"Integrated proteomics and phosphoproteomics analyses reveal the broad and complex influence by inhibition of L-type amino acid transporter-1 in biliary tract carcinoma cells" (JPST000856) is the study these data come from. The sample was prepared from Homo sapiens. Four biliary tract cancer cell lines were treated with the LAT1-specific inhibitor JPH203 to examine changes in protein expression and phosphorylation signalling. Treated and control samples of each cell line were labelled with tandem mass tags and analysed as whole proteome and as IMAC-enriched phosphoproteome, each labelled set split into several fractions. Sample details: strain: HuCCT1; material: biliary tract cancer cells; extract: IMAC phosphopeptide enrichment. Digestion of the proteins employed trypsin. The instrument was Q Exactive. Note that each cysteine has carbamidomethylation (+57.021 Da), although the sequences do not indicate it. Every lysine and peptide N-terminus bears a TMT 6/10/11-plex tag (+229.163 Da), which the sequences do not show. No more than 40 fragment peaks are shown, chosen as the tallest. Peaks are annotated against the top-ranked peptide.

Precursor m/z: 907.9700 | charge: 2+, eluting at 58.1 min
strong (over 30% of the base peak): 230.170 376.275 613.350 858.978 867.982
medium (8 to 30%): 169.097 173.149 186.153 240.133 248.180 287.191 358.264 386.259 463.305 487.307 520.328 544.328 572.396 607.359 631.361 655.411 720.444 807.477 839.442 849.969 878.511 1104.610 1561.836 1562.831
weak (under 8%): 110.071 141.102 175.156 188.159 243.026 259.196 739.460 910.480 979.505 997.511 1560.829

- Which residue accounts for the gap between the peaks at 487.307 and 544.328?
  Between the peaks lies a gap of 57.021, matching glycine (G), for which the residue mass is 57.021.

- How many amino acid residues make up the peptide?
  14 residues long.

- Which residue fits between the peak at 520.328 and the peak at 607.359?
  The gap amounts to 87.031; the matching residue is serine (S) at residue mass 87.032.

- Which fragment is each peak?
  230.170: whole tag | 259.196: a1 | 287.191: b1 | 358.264: a2 | 376.275: y1 | 386.259: b2 | 463.305: y2 | 487.307: b3 | 520.328: y3 | 544.328: b4 | 607.359: y4 | 613.350: b5-H3PO4 | 720.444: y5 | 807.477: y6 | 839.442: b7-H3PO4 | 858.978: prec-H3PO4++ | 878.511: y7 | 910.480: b8-H3PO4 | 997.511: b9-H3PO4 | 1104.610: y9

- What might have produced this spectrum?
  1) GVTGS(ph)PEASISGSK (secure, 99%)

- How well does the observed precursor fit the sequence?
  Theoretical m/z = 907.9687, thus error = +1.4 ppm.